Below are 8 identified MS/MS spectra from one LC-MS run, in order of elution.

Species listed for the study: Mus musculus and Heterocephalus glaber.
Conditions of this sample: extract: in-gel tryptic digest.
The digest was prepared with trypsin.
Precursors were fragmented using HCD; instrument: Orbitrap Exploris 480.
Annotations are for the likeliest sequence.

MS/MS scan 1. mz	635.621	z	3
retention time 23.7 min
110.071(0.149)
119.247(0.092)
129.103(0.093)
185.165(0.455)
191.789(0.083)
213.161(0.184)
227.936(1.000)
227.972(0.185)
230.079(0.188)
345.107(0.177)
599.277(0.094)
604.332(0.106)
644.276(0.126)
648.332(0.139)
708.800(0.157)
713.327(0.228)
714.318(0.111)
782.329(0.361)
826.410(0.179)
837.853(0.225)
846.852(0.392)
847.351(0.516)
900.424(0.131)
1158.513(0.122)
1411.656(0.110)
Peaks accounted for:
648.332,y5
900.424,y7 +HD
1158.513,y9 +EE
644.276,y10^2+ +E
708.800,y11^2+ +E
782.329,y12^2+ +F
846.852,y13^2+ +E
213.161,b2 +LV
837.853,y13-18^2+
185.165,a2
110.071,Imm-H
847.351,y13^2+ isotope
Best hit: LVEFEEEEHDRKESE, 0.99
Mods: none
Bonds covered: 7 of 14
Further peaks fit a co-eluting peptide: NDDVINSSSYR (2+), giving b2 230.079, b3 345.107, y5 599.277, y6 713.327, y7 826.410

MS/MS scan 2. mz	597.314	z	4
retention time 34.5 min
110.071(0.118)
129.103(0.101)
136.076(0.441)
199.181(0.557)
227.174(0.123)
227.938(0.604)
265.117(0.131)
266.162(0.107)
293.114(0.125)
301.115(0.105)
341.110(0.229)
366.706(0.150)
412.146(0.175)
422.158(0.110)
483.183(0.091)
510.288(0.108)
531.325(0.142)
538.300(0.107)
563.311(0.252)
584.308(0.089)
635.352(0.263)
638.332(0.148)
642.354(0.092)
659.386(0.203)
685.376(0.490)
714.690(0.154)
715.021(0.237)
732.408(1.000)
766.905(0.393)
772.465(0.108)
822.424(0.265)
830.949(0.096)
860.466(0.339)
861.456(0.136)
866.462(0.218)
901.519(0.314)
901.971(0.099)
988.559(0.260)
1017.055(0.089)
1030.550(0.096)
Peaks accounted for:
538.300,y4
635.352,y5 +P
732.408,y6 +P
366.706,y6^2+
860.466,y7 +Q
988.559,y8 +K
563.311,y9^2+ +H
685.376,y11^2+ +PF
766.905,y12^2+ +Y
866.462,y14^2+ +AQ
901.971,y15^2+ +A
227.174,b2 +LI
584.308,b5 +QND
822.424,y13-17^2+
199.181,a2
265.117,internal TY
266.162,internal HK
301.115,internal NDA
110.071,Imm-H
136.076,Imm-Y
Best hit: LIQNDAAQYPFHKQPPTYVR, 0.99
Mods: none
Bonds covered: 11 of 19
Further peaks fit a co-eluting peptide: YEELQVTVGR (2+), giving b2 293.114, b3 422.158, y5 531.325, y6 659.386, y7 772.465, y9 1030.550

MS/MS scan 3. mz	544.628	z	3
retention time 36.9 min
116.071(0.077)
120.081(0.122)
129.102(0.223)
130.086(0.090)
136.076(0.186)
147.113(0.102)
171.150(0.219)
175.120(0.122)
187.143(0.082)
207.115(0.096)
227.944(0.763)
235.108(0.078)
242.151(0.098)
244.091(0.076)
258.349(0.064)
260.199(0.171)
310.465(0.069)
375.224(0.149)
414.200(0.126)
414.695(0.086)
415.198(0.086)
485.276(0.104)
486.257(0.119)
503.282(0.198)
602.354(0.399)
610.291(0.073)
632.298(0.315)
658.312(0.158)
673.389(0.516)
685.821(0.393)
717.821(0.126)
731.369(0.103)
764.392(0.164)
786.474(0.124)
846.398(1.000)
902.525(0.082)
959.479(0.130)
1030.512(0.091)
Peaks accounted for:
147.113,y1 +K
260.199,y2 +L
375.224,y3 +D
503.282,y4 +Q
602.354,y5 +V
673.389,y6 +A
786.474,y7 +L
632.298,b6
731.369,b7 +V
846.398,b8 +D
959.479,b9 +L
1030.512,b10 +A
129.102,y1-18
130.086,y1-17
485.276,y4-18
486.257,y4-17
414.695,b8-18^2+
244.091,internal QD
414.200,internal AVQD
415.198,b8-18^2+ isotope
Best hit: STTRADVDLAVQDLK, 0.99
Mods: none
Bonds covered: 9 of 14

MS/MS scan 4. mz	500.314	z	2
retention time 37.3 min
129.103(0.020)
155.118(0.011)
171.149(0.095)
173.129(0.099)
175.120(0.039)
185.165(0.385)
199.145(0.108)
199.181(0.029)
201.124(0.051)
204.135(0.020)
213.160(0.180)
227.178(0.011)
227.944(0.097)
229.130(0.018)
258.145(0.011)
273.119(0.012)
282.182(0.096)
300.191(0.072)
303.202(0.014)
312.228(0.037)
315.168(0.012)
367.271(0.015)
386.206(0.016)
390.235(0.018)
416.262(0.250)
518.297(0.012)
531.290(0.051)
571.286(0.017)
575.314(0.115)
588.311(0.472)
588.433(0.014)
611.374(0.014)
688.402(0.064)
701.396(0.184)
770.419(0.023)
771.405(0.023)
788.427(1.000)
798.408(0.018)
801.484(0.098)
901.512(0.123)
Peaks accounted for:
204.135,y2 +GK
303.202,y3 +V
390.235,y4 +S
518.297,y6 +GA
575.314,y7 +G
688.402,y8 +L
801.484,y9 +L
199.145,b2 +VV
312.228,b3 +L
129.103,y1-18
171.149,a2
Best hit: VVLLGGASVGK, 0.90
Mods: none
Bonds covered: 7 of 10
Further peaks fit a co-eluting peptide: VLSIGDGIAR (2+), giving y1 175.120, b2 213.160, b3 300.191, y4 416.262, y5 531.290, y6 588.311, y7 701.396, y8 788.427, y9 901.512

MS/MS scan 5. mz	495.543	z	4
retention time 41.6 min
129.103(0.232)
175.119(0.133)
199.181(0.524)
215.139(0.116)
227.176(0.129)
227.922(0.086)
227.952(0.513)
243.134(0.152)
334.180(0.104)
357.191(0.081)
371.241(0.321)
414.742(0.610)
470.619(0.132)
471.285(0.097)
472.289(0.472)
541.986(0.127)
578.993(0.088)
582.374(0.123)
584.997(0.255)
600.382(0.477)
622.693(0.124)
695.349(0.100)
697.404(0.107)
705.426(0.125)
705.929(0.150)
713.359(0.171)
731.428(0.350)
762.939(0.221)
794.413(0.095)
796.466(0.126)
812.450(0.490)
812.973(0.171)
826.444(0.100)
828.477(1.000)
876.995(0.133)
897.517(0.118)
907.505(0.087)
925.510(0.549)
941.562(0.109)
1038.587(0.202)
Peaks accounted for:
175.119,y1 +R
371.241,y3 +PV
472.289,y4 +T
600.382,y5 +K
731.428,y6 +M
828.477,y7 +P
414.742,y7^2+
941.562,y8 +L
471.285,y8^2+
705.426,y12^2+
470.619,y12^3+
762.939,y13^2+ +D
541.986,y14^3+ +V
876.995,y15^2+ +E
584.997,y15^3+
622.693,y16^3+ +L
227.176,b2 +LL
1038.587,b9
582.374,y5-18
199.181,a2
215.139,internal LE-28
243.134,internal LE
705.929,y12^2+ isotope
Best hit: LLEVDNRVVLPMKTPVR, 0.99
Mods: none
Bonds covered: 12 of 16

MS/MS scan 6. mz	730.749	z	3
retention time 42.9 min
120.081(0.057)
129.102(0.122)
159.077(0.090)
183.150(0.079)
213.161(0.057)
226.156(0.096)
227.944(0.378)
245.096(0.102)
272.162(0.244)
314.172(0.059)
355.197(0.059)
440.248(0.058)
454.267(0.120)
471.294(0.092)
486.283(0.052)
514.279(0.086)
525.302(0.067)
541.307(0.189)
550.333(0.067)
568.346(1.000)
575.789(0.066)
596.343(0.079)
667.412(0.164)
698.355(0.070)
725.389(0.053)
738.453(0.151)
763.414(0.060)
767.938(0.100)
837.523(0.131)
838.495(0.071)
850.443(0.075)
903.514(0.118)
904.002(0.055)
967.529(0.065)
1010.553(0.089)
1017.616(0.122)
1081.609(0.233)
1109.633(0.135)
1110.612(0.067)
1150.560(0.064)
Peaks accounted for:
471.294,y5
568.346,y6 +P
667.412,y7 +V
738.453,y8 +A
837.523,y9 +V
1081.609,y11 +PM[+15.9949]
541.307,y11^2+
767.938,y15^2+
159.077,b2 +SA
272.162,b3 +I
1010.553,b10
1109.633,b11 +V
129.102,y1-18
454.267,y5-17
967.529,y10-17
1017.616,y11-64
226.156,internal PK
245.096,internal PM[+15.9949]
314.172,internal LEA
355.197,internal PKE
698.355,internal PKEVPM[+15.9949]
Best hit: SAILEAAPKEVPM[+15.9949]VAVPPVGAK, 0.99
Mods: oxidation on M13
Bonds covered: 10 of 21

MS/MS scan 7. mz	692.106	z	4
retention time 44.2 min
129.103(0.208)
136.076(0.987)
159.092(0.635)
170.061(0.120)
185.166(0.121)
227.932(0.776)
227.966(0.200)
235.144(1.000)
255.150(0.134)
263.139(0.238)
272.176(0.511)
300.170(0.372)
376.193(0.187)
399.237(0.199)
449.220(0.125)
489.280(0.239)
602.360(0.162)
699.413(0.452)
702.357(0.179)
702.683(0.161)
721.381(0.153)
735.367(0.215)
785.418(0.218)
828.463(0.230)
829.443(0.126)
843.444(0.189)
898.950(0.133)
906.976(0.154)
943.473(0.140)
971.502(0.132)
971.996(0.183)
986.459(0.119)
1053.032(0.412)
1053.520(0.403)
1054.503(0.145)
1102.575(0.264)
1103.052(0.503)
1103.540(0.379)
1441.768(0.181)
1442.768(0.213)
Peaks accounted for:
376.193,y3 +SNR
489.280,y4 +L
602.360,y5 +I
699.413,y6 +P
828.463,y7 +E
943.473,y8 +D
1441.768,y12
721.381,y12^2+
785.418,y13^2+ +K
906.976,y15^2+ +QD
971.502,y16^2+ +E
1053.032,y17^2+ +Y
702.357,y17^3+
1102.575,y18^2+ +V
735.367,y18^3+
263.139,b2 +YV
449.220,b3 +W
235.144,a2
272.176,internal WL-28
300.170,internal WL
136.076,Imm-Y
159.092,Imm-W
971.996,y16^2+ isotope
1442.768,y12 isotope
Best hit: YVWLVYEQDKPLKC[+57.0215]DEPILSNR, 0.99
Mods: carbamidomethylation on C14
Bonds covered: 14 of 21

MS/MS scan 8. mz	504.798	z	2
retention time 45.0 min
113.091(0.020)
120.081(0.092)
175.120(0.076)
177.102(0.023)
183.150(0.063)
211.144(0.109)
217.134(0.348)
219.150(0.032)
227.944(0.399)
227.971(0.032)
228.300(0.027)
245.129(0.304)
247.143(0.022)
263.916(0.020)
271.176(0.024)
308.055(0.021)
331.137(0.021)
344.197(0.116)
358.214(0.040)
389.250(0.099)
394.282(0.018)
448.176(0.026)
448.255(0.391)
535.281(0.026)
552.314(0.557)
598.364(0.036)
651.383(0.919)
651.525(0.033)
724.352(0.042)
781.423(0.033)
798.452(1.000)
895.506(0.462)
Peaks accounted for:
175.120,y1 +R
389.250,y3 +TL
552.314,y4 +Y
651.383,y5 +V
798.452,y6 +F
895.506,y7 +P
448.255,y7^2+
211.144,b2 +IP
358.214,b3 +F
271.176,y2-17
535.281,y4-17
781.423,y6-17
183.150,a2
217.134,internal PF-28
219.150,internal FV-28
245.129,internal PF
247.143,internal FV
344.197,internal PFV
120.081,Imm-F
Best hit: IPFVYTLR, 0.99
Mods: none
Bonds covered: 6 of 7